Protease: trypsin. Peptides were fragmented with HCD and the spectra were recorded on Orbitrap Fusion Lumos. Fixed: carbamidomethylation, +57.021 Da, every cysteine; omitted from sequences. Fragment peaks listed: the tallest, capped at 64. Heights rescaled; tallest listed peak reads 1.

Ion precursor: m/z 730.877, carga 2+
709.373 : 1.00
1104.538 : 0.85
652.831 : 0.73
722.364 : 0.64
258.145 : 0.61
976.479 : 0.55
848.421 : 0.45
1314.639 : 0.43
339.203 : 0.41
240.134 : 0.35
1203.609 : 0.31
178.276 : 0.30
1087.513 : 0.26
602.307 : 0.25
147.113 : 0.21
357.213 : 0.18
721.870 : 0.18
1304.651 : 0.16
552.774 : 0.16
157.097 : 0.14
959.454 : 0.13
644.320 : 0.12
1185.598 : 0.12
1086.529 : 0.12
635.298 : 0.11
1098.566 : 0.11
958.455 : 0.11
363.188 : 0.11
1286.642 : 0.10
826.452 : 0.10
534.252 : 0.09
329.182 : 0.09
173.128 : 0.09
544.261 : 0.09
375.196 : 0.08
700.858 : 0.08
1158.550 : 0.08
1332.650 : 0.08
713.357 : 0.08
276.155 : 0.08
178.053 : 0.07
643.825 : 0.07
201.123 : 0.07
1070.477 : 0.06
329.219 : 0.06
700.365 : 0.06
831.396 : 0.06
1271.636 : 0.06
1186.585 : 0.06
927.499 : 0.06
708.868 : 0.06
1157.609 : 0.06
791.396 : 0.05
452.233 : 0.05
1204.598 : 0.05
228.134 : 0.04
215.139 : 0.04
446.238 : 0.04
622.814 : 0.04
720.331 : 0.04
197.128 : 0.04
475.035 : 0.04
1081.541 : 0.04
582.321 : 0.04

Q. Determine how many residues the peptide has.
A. Its length is 13 residues.

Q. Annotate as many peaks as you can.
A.
* 1104.538 = y10
* 652.831 = y12²⁺
* 722.364 = precursor-NH3²⁺
* 258.145 = b2
* 976.479 = y9
* 848.421 = y8
* 1314.639 = b12
* 339.203 = b3-H2O
* 240.134 = b2-H2O
* 1203.609 = y11
* 1087.513 = y10-NH3
* 602.307 = y11²⁺
* 147.113 = y1
* 357.213 = b3
* 721.870 = precursor-H2O²⁺
* 1304.651 = y12
* 552.774 = y10²⁺
* 157.097 = b1
* 959.454 = y9-NH3
* 644.320 = y12-NH3²⁺
* 1185.598 = b11
* 1086.529 = y10-H2O
* 635.298 = y6
* 1098.566 = b10
* 363.188 = y3
* 1286.642 = y12-H2O
* 826.452 = b7
* 534.252 = y5
* 329.182 = internal TVQ
* 173.128 = internal TV-CO
* 544.261 = y10-NH3²⁺
* 276.155 = y2
* 643.825 = y12-H2O²⁺
* 201.123 = internal TV
* 329.219 = a3
* 831.396 = y8-NH3
* 1186.585 = y11-NH3
* 927.499 = b8
* 1157.609 = a11
* 791.396 = y7
* 228.134 = internal VQ
* 1081.541 = b10-NH3

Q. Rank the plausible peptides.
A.
#1 [Carbamyl]-ITVQQGRTGNSEK [0.85]

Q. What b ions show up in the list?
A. b1, b2, b3, b7, b8, b10, b11 and b12.

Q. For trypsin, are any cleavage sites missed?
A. The peptide has 1, after R7.